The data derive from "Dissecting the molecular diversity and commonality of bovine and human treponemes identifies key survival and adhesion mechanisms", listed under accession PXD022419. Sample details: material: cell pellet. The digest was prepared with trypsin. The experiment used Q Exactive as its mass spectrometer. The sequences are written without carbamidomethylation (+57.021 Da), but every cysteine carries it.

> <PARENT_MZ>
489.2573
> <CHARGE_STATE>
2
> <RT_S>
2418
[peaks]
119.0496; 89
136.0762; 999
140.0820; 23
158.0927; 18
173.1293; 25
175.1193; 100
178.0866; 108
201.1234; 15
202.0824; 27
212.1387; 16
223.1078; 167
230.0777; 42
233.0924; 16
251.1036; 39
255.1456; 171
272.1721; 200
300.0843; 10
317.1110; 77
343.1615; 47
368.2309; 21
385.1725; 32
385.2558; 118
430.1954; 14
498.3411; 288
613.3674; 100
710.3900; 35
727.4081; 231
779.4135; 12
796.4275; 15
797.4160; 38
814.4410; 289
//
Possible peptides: {"YSNDLLPR": "confident, 99%"}
PTMs: none
Calculated monoisotopic mass: 976.4978 Da
Precursor mass error: +2.3 ppm
Intensity explained: 90%
Backbone bonds with an ion: 7 of 7
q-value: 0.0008
From protein: Lipoprotein (HMPREF9195_01508, A0AA87NQS1)
Neutral mass: 976.500 Da
Annotation:
mz,ion
136.0762,Y immonium
158.0927,y1-NH3
175.1193,y1
202.0824,int(SN)
223.1078,a2
230.0777,int(ND)
233.0924,b2-H2O
251.1036,b2
255.1456,y2-NH3
272.1721,y2
317.1110,int(SND)
343.1615,int(NDL)
368.2309,y3-NH3
385.2558,y3
430.1954,int(SNDL)
498.3411,y4
613.3674,y5
710.3900,y6-NH3
727.4081,y6
796.4275,y7-H2O
797.4160,y7-NH3
814.4410,y7